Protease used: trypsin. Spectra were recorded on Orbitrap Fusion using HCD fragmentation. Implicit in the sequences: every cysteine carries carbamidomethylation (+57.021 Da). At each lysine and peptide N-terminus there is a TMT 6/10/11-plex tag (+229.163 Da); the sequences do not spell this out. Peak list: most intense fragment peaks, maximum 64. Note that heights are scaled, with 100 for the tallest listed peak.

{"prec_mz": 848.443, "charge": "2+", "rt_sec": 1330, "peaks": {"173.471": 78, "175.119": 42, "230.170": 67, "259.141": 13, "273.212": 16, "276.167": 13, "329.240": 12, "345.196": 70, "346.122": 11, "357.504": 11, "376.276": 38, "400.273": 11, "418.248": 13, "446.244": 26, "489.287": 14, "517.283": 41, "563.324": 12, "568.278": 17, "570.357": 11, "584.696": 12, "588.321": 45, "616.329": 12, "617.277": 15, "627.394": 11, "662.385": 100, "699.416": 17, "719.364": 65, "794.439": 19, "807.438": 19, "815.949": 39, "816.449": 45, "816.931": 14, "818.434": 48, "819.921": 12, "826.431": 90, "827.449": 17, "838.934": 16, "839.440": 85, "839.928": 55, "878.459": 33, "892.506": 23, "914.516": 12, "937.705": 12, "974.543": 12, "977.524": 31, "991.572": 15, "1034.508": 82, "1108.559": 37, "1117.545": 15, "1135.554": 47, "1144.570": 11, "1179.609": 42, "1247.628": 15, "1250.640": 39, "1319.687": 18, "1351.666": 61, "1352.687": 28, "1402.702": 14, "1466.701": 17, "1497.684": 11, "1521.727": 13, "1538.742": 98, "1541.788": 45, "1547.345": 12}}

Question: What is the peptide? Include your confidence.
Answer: DTAAMVTDTIATTR
How sure: very high, 99%

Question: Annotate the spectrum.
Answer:
- 175.119: y1
- 276.167: y2
- 662.385: y6
- 878.459: y8
- 977.524: y9
- 1108.559: y10
- 1179.609: y11
- 1250.640: y12
- 1351.666: y13
- 345.196: b1
- 446.244: b2
- 517.283: b3
- 588.321: b4
- 719.364: b5
- 818.434: b6
- 1034.508: b8
- 1135.554: b9
- 1319.687: b11
- 259.141: y2-NH3
- 1117.545: b9-H2O
- 1402.702: b12-H2O
- 418.248: a2
- 489.287: a3
- 839.440: precursor-H2O²⁺
- 839.928: precursor-NH3²⁺
- 230.170: whole tag

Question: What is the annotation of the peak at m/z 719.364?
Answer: m/z 719.364 is assigned as b5, that is, the first 5 residues (DTAAM), charge 1+.

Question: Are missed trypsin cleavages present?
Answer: No site was missed.

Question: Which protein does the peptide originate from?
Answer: Peptidase M20 dimerisation domain-containing protein (CHLRE_12g508500v5, A8IKB4), residues 346 to 359.

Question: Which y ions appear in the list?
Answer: y1, y2, y6, y8, y9, y10, y11, y12 and y13.